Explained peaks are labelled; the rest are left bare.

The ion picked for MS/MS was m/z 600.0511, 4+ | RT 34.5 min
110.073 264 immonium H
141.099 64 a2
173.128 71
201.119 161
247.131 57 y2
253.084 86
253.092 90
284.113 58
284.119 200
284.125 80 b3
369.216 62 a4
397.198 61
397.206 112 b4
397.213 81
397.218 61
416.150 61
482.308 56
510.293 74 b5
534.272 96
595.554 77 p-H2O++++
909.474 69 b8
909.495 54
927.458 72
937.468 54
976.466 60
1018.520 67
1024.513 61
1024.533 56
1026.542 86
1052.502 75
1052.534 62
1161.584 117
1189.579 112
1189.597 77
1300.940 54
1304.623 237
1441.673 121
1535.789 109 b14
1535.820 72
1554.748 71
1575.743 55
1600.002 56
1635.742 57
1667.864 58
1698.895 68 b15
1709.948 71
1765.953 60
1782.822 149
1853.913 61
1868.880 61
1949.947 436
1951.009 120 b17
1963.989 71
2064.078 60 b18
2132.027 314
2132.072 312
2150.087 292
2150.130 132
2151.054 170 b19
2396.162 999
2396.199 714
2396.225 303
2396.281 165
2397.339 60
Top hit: PADIIHDFQRGLTAYHDISLD 90%
Mods: none
Precursor mass error: -0.3 ppm
Intensity explained: 17%

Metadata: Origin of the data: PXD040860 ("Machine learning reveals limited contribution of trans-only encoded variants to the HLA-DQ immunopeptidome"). Sample species: Homo sapiens. The spectra come from peptides that were not subjected to protease digestion. The mass spectrometer used for acquisition was TripleTOF 5600.